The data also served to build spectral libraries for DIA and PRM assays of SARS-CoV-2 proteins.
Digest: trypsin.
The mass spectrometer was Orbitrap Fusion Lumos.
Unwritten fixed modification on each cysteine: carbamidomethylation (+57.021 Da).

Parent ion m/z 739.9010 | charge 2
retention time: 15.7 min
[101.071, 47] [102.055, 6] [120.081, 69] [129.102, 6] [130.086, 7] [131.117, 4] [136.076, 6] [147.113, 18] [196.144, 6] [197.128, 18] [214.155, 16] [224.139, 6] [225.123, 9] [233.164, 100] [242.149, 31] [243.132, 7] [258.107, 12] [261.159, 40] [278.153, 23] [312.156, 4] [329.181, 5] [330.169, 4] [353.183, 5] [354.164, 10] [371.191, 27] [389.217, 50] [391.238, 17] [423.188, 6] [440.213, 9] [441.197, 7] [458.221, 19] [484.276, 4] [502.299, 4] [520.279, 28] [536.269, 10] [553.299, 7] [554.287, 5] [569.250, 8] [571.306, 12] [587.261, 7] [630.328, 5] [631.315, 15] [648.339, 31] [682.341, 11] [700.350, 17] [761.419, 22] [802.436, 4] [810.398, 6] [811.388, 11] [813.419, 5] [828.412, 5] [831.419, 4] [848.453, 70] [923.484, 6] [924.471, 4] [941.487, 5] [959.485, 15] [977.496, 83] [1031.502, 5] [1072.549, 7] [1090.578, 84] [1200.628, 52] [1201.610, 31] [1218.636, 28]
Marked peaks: [(147.11, "y1 +K"), (278.15, "y2 +M"), (391.24, "y3 +L"), (520.28, "y4 +E"), (648.34, "y5 +Q"), (761.42, "y6 +L"), (848.45, "y7 +S"), (977.50, "y8 +E"), (1090.58, "y9 +L"), (1218.64, "y10 +Q"), (261.16, "b2 +FL"), (389.22, "b3 +Q"), (502.30, "b4 +L"), (129.10, "y1-H2O"), (130.09, "y1-NH3"), (630.33, "y5-H2O"), (631.32, "y5-NH3"), (831.42, "y7-NH3"), (959.49, "y8-H2O"), (1200.63, "y10-H2O"), (1201.61, "y10-NH3"), (233.16, "a2"), (214.16, "LQ-CO internal"), (225.12, "LE-H2O internal"), (242.15, "LQ internal"), (243.13, "LE internal"), (258.11, "QE internal"), (329.18, "SLQ internal"), (353.18, "QLE-H2O internal"), (371.19, "QLE internal"), (458.22, "QLES internal"), (484.28, "LQLE internal"), (101.07, "Imm-Q"), (102.06, "Imm-E"), (120.08, "Imm-F")]
Peptide candidates:
* FLQLESLQELMK (0.99)
Modified residues: none
Elemental formula: C67H111N15O20S
Monoisotopic mass: 1477.7851 Da
Precursor error: +1.6 ppm
Share of listed intensity explained: 82%
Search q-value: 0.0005
Precursor neutral mass: 1477.787 Da
Order not shown by the fragments: F1-L2